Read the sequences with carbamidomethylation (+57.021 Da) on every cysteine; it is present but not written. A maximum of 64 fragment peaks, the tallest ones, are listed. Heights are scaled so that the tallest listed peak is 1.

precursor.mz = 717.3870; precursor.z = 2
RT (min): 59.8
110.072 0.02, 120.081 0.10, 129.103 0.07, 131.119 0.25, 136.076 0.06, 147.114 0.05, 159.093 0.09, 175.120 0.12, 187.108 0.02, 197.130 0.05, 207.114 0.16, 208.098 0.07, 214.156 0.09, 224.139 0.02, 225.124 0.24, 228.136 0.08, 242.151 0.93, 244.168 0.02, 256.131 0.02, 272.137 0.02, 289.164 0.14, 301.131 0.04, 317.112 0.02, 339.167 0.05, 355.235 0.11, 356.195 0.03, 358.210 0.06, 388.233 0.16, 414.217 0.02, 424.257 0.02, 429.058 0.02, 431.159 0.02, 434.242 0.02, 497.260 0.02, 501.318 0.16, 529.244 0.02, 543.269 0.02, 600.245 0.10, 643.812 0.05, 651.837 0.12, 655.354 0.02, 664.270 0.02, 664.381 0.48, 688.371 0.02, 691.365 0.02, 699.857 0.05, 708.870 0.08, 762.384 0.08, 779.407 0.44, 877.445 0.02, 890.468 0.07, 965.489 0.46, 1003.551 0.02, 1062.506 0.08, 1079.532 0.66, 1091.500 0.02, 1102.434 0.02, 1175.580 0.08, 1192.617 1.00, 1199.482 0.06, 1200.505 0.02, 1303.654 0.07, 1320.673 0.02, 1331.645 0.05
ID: IQLNWDYLVNR (0.99)
Modifications: none
Theoretical neutral mass: 1432.7463 Da
Error: +9.2 ppm
Protein match: Glutamyl aminopeptidase (ENPEP, Q07075)
Location: 871-881
Residues whose order the peaks leave open: none
Peak labels:
imm(Y) 136.08
imm(W) 159.09
y1 175.12
a2 214.16
b2-H2O 224.14
b2-NH3 225.12
int LN 228.14
b2 242.15
y2-NH3 272.14
y2 289.16
int NW 301.13
b3 355.24
int QLN 356.20
y3 388.23
int LNW 414.22
y4 501.32
int LNWD 529.24
y10-H2O++ 651.84
b5 655.35
y5 664.38
p-NH3++ 708.87
y6-NH3 762.38
y6 779.41
y7 965.49
y8-NH3 1062.51
y8 1079.53
y9-NH3 1175.58
y9 1192.62
y10-NH3 1303.65
y10 1320.67

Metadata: Sampled organism(s): Homo sapiens. Fragmented by HCD.